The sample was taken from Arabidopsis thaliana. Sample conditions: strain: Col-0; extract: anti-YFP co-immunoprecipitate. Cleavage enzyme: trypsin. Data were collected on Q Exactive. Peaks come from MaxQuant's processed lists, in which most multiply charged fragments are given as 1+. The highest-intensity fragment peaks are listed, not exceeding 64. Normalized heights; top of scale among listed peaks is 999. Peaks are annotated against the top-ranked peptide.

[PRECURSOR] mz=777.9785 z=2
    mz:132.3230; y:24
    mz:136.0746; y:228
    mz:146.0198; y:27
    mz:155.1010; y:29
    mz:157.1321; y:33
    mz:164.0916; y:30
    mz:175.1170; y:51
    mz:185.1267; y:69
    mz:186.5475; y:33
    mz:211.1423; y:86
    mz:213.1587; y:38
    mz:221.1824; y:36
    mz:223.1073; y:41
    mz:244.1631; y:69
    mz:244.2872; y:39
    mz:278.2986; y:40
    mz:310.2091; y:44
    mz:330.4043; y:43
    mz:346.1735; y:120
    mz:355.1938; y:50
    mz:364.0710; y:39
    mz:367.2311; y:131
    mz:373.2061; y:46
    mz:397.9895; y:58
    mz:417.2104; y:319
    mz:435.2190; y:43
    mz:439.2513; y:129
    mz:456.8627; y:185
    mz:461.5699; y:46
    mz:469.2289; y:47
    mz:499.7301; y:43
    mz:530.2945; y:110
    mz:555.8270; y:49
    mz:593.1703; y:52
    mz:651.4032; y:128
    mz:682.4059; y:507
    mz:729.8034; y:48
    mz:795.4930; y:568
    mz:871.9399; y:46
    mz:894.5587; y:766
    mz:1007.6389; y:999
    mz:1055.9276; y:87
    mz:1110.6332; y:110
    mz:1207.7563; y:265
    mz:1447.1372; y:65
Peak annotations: {"136.0746": "Imm-Y", "157.1321": "a2+", "185.1267": "b2+", "211.1423": "int LP", "213.1587": "int LV", "244.1631": "y2+", "310.2091": "int VLP", "355.1938": "y3-H2O+", "373.2061": "y3+", "417.2104": "b4-H2O+", "435.2190": "b4+", "439.2513": "int PLVE", "530.2945": "b5-H2O+", "682.4059": "y6+", "795.4930": "y7+", "894.5587": "y8+", "1007.6389": "y9+", "1207.7563": "y11+"}
Top candidate: ALYSILVLPLVEPK (99%)
Theoretical neutral mass: 1553.9433 Da
Mass error: -0.5 ppm
Cleavages seen: 9 of 13
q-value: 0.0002
Observed mass: 1553.942 Da
Order not fixed by the main ion series: A1-L2, P9-V11, P13-K14